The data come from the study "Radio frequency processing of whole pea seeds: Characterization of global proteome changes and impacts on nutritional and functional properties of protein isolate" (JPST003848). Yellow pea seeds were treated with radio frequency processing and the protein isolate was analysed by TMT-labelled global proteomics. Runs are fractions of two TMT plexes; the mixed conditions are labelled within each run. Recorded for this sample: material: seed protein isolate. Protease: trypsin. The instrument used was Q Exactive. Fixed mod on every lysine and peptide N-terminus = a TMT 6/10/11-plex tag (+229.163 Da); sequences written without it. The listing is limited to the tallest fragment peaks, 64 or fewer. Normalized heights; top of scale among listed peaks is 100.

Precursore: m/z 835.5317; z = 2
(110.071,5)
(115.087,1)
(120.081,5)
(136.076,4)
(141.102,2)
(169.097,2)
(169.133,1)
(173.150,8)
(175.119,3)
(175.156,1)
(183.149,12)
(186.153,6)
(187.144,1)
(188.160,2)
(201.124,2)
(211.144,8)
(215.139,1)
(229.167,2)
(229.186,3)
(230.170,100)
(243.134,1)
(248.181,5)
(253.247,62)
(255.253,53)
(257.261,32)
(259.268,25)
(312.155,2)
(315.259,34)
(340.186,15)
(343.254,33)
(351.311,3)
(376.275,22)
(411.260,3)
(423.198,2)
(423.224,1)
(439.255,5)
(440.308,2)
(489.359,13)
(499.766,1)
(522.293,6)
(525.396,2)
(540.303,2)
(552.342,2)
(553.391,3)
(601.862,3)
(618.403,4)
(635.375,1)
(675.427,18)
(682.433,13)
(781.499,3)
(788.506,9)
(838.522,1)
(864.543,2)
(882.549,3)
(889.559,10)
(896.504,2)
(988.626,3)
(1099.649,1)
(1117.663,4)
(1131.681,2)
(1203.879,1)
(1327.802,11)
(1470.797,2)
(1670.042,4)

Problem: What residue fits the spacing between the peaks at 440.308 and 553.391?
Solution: The gap equals 113.083 and corresponds to leucine or isoleucine (L/I), which has a residue mass of 113.084.

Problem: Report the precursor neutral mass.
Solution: It comes to 1669.049 Da, via (m/z − 1.00728) × 2.

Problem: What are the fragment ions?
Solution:
intact tag	230.17
a1	315.26
int(PIE)	340.19
b1	343.25
y1	376.28
int(PIEV)	439.26
b2	440.31
y2	489.36
a3	525.40
int(PIEVT)	540.30
b3	553.39
y3	618.40
y4	675.43
b4	682.43
b5	781.50
y5	788.51
b6-18	864.54
b6	882.55
y6	889.56
y7	988.63
y8-18	1099.65
y8	1117.66
y10	1327.80
precursor	1670.04

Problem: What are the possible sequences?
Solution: LPIEVTIGELK
ID confidence: 99%

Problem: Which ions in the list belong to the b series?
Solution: b1, b2, b3, b4, b5 and b6.

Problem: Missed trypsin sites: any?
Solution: Zero.